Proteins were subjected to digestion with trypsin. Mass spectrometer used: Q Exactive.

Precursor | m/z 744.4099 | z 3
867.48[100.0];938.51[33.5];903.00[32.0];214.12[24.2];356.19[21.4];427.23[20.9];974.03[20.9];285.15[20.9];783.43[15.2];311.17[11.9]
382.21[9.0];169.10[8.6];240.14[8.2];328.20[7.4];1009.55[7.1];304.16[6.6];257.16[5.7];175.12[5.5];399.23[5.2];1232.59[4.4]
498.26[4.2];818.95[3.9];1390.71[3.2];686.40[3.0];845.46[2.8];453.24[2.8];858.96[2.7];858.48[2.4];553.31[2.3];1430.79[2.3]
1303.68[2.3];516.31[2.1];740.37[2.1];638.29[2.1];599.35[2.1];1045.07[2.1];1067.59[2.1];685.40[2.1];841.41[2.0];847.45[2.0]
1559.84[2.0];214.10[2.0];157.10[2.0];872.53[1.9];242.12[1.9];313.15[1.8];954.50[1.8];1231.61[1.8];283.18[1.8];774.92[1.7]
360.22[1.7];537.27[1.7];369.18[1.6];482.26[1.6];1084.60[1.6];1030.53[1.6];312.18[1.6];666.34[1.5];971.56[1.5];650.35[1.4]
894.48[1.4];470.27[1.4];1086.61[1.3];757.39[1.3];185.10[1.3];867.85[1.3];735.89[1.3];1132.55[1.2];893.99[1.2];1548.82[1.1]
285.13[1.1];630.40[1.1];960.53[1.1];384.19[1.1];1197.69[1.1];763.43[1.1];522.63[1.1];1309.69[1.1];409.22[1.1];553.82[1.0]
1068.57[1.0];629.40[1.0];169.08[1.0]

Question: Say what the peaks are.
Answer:
y2+ +ER	304.16
y6+	757.39
y9+ +LLT	1084.60
y10+ +I	1197.69
y10++	599.35
y14++	783.43
y15++ +A	818.95
y16++ +P	867.48
y17++ +A	903.00
y18++ +A	938.51
y19++ +A	974.03
y20++ +A	1009.55
y21++ +A	1045.07
b4+	285.15
b5+ +A	356.19
b6+ +A	427.23
b7+ +A	498.26
y6-NH3+	740.37
y7-NH3+	841.41
y8-NH3+	954.50
y9-NH3+	1067.59
y14-NH3++	774.92
y16-H2O++	858.48
y16-NH3++	858.96
y17-H2O++	893.99
y17-NH3++	894.48
a5+	328.20
a6+	399.23
a7+	470.27
internal AAAP	311.17
internal PAPAAE	537.27

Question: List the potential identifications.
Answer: AAAAAAAPAPAAEILLTPAREER
Estimated probability: 0.99